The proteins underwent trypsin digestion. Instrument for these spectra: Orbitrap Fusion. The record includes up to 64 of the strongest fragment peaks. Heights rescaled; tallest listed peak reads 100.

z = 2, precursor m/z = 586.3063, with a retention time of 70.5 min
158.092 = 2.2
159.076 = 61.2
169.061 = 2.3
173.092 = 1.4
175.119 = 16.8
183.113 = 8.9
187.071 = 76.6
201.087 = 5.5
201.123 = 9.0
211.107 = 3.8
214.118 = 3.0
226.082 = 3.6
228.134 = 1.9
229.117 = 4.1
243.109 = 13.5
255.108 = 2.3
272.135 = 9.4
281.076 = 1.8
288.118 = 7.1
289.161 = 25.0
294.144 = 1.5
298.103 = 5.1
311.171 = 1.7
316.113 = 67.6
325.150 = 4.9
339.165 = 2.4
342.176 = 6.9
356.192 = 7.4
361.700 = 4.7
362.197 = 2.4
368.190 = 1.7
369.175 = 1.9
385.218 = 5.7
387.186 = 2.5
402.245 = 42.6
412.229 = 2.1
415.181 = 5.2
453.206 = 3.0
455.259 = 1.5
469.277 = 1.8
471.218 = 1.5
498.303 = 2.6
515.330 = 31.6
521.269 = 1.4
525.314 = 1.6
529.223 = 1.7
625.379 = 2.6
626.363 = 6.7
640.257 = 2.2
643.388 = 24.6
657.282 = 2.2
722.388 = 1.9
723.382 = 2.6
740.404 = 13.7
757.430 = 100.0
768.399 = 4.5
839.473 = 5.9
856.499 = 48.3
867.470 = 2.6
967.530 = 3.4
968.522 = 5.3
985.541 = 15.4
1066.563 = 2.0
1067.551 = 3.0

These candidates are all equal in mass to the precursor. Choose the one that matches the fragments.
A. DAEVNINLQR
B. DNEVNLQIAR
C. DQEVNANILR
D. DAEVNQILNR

DAEVNQILNR, option D. The b and y ions that match come to 9 for A, 1 for B, 3 for C and 13 for D.

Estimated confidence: firm, 99%
Peak labels: 757.430 (y6); 187.071 (b2); 316.113 (b3); 159.076 (a2); 856.499 (y7); 402.245 (y3); 515.330 (y4); 289.161 (y2); 643.388 (y5); 175.119 (y1); 985.541 (y8); 740.404 (y6-NH3); 243.109 (internal-NQ); 272.135 (y2-NH3); 201.123 (internal-EV-CO); 356.192 (internal-NQI); 288.118 (a3); 342.176 (internal-VNQ); 626.363 (y5-NH3); 839.473 (y7-NH3); 385.218 (y3-NH3); 201.087 (internal-AE); 968.522 (y8-NH3); 415.181 (b4); 298.103 (b3-H2O); 229.117 (internal-EV); 211.107 (internal-EV-H2O); 967.530 (y8-H2O); 214.118 (internal-VN); 498.303 (y4-NH3); 387.186 (a4); 169.061 (b2-H2O); 158.092 (y1-NH3); 657.282 (b6); 640.257 (b6-NH3); 228.134 (internal-LN); 469.277 (internal-NQIL); 529.223 (b5); 471.218 (internal-EVNQ); 455.259 (internal-VNQI); 173.092 (internal-AE-CO)